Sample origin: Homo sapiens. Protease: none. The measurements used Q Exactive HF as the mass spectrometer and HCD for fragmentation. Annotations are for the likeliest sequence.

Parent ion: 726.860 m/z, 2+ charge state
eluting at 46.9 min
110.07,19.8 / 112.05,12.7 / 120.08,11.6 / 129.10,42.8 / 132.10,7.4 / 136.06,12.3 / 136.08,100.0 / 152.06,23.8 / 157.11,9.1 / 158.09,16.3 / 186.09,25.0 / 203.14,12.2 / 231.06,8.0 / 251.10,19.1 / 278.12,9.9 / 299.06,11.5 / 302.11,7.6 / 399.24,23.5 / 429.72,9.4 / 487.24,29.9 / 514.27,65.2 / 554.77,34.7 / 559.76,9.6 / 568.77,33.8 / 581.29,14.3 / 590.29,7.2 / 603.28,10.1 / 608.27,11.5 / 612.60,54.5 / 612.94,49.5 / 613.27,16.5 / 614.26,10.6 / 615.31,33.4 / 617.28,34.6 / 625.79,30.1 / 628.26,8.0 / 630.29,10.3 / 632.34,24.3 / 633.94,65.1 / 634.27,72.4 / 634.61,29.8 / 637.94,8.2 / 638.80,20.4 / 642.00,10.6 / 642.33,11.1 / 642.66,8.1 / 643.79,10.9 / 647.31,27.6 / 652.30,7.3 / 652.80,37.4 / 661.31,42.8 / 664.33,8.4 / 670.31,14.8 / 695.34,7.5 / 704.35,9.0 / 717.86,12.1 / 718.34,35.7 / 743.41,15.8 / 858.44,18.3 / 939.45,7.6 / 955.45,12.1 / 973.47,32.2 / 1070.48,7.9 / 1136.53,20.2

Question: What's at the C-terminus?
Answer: The residue is leucine or isoleucine (L/I).

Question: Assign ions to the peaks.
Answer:
132.10 → y1 +L
203.14 → y2 +A
939.45 → y8
399.24 → b3 +REI
514.27 → b4 +D
615.31 → b5 +T
743.41 → b6 +K
858.44 → b7 +D
429.72 → b7^2+
973.47 → b8 +D
487.24 → b8^2+
1136.53 → b9 +Y
568.77 → b9^2+
625.79 → b10^2+ +N
661.31 → b11^2+ +A
955.45 → b8-H2O
559.76 → b9-H2O^2+
617.28 → b10-NH3^2+
652.30 → b11-H2O^2+
652.80 → b11-NH3^2+
717.86 → prec-H2O^2+
718.34 → prec-NH3^2+
158.09 → int(NA-CO)
186.09 → int(NA)
231.06 → int(DD)
278.12 → int(YN)
136.08 → immonium Y

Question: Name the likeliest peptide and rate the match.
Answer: REIDTKDDYNAL
Match confidence: very high, 99%

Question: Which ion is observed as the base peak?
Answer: That peak, m/z 136.08, is immonium Y: the immonium ion of tyrosine.

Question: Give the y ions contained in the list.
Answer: y1, y2 and y8.